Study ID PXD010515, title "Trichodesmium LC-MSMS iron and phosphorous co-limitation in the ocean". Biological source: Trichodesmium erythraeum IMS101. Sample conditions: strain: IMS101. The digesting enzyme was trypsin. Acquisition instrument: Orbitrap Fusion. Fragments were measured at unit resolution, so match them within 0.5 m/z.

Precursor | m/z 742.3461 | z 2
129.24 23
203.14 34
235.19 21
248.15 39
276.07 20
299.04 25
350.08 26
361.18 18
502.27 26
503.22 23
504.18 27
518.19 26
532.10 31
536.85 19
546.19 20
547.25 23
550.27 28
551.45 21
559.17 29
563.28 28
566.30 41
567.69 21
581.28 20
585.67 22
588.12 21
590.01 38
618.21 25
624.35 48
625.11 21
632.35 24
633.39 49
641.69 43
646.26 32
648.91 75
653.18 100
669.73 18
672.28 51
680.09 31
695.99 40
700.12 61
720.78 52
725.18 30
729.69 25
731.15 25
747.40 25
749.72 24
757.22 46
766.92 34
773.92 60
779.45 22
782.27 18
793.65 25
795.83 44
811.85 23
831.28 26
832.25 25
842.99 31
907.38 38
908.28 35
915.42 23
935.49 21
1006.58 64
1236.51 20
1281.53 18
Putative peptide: SDFQVC(+57.02)DRDLTK
ID confidence: high, 99%
Chemical formula: C61H98N18O23S | Calculated mass: 1482.6773 Da | Error: +0.2 ppm | Explained intensity: 18% | Protein's organism: Trichodesmium erythraeum | Residues whose order the peaks leave open: S1-D2, R8-D9, T11-K12
Identified fragments: 129.24 is y(1)-H2O, 203.14 is b(2), 248.15 is y(2), 350.08 is b(3), 361.18 is y(3), 632.35 is y(5), 641.69 is y(10)++, 747.40 is y(6), 907.38 is y(7), 1006.58 is y(8), 1236.51 is b(10), 1281.53 is y(10)